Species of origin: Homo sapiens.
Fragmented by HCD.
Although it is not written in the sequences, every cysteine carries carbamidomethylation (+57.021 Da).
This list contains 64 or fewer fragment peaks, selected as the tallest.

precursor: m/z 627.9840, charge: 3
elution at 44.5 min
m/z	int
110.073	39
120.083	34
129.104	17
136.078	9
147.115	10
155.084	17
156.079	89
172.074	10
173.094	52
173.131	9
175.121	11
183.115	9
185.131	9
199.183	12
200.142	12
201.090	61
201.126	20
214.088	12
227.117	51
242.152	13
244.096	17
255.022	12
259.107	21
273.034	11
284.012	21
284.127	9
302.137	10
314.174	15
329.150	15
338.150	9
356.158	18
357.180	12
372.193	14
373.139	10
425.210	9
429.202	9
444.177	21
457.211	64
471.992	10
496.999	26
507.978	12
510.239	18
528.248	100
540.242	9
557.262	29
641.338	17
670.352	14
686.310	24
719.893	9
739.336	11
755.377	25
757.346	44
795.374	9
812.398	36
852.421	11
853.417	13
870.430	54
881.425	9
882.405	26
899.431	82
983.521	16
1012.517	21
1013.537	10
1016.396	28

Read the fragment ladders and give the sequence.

For the precursor at m/z 627.9840 in charge state 3+, the neutral mass is 1880.930 Da.

With water plus a proton (19.018) as the starting point, the y ladder from the C-terminus reads:
y1 156.079: +137.061 = H
y2 227.117: +71.038 = A
y3 356.158: +129.041 = E
y4 457.211: +101.053 = T
y5 528.248: +71.037 = A
y6 641.338: +113.090 = L/I
y7 755.377: +114.039 = N
y8 812.398: +57.021 = G
y9 899.431: +87.033 = S
y10 1012.517: +113.086 = L/I
Final y -> MH+: 869.42 = a gap of unknown composition

For the b series, read from the N-terminus and start from a proton (1.007):
b2 201.090: +200.083 = perhaps A + E (order unknown)
b3 314.174: +113.084 = L/I
b4 429.202: +115.028 = D
b5 557.262: +128.060 = Q
b6 686.310: +129.048 = E
b7 757.346: +71.036 = A
b8 870.430: +113.084 = L/I
b9 983.521: +113.091 = L/I

These singly charged ions give only part of the sequence: [gap 200.083]LDQEALLSGNLATEAH. Mass does not tell L from I, so L stands for either.

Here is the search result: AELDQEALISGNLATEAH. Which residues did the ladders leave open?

AE weighs 200.080, for the gap of 200.083.
Peptide mass: 1880.912 Da (calculated).

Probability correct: 99%
Ion assignments: imm. H = 110.073, y1 = 156.079, int GN = 172.074, a2 = 173.094, int IS-CO = 173.131, int IS-H2O = 183.115, int AL = 185.131, b2 = 201.090, int IS = 201.126, y2 = 227.117, int DQ = 244.096, int SGN = 259.107, int ATE-H2O = 284.127, int ATE = 302.137, b3 = 314.174, int QEA = 329.150, y3-H2O = 338.150, y3 = 356.158, int LDQ = 357.180, int ISGN = 372.193, int DQE = 373.139, b4 = 429.202, int DQEA = 444.177, y4 = 457.211, y5-H2O = 510.239, y5 = 528.248, b5-NH3 = 540.242, b5 = 557.262, y6 = 641.338, b6 = 686.310, b7-H2O = 739.336, y7 = 755.377, b7 = 757.346, y8-NH3 = 795.374, y8 = 812.398, b8-H2O = 852.421, b8 = 870.430, y9-H2O = 881.425, y9-NH3 = 882.405, y9 = 899.431, b9 = 983.521, y10 = 1012.517